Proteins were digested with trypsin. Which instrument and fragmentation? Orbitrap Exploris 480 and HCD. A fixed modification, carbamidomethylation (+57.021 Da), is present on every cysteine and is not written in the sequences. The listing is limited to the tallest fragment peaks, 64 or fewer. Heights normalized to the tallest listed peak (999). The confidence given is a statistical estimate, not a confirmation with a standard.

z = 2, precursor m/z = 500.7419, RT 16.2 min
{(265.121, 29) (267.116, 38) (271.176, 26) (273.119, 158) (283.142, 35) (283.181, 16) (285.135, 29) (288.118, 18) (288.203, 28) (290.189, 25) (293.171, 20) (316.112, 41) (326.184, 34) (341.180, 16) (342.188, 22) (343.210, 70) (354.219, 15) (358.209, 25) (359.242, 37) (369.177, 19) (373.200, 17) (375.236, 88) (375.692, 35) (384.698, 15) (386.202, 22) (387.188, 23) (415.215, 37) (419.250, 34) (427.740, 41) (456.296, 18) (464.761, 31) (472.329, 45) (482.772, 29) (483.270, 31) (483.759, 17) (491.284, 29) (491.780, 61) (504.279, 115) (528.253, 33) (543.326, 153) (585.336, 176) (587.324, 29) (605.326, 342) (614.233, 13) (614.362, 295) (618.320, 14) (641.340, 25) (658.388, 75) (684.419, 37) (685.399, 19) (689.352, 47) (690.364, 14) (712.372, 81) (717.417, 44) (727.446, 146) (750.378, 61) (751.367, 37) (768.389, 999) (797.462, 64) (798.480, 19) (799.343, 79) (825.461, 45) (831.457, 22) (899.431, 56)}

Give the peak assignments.
mz,ion
265.121,internal YT
271.176,y2-NH3
288.203,y2
358.209,y3-NH3
375.236,y3
375.692,y6-H2O++
384.698,y6++
504.279,y4
605.326,y5
750.378,y6-H2O
751.367,y6-NH3
768.389,y6
899.431,y7

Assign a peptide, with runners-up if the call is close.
{"TMYTESLR": "99%"}

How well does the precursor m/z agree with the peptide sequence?
The calculated m/z is 500.7420, so the error is -0.3 ppm.

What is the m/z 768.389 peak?
m/z 768.389 is due to y6, that is, the last 6 residues (YTESLR), charge 1+.